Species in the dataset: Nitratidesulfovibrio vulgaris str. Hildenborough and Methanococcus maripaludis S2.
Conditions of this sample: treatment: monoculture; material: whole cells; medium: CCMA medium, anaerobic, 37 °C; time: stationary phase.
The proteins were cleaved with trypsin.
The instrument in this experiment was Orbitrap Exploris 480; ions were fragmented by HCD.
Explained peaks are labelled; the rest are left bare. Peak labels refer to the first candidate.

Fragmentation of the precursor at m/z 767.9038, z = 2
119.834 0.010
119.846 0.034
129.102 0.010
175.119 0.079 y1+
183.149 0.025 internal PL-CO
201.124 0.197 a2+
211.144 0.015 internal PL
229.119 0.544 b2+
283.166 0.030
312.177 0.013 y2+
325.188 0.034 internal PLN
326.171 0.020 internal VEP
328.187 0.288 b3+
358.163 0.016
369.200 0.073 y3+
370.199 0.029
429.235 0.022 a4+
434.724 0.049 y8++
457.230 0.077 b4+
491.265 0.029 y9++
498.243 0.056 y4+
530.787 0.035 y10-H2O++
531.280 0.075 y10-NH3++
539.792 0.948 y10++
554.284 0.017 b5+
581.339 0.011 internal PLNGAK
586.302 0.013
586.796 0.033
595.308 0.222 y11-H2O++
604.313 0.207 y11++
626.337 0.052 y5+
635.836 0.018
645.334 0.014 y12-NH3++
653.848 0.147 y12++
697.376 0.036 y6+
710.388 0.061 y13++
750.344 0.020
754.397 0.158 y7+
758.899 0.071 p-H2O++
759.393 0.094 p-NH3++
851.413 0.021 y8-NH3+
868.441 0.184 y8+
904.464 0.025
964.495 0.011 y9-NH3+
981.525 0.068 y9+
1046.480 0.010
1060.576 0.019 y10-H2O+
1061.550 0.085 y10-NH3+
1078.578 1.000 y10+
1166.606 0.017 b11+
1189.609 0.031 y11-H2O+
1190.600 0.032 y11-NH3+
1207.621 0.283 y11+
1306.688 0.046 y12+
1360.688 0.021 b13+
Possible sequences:
* DLVEPLNGAKEGHR (confident)
PTMs: none; Calculated monoisotopic mass: 1533.7900 Da; Precursor mass error: +2.0 ppm; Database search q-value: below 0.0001; Protein's organism: Methanococcus maripaludis; Measured neutral mass: 1533.793 Da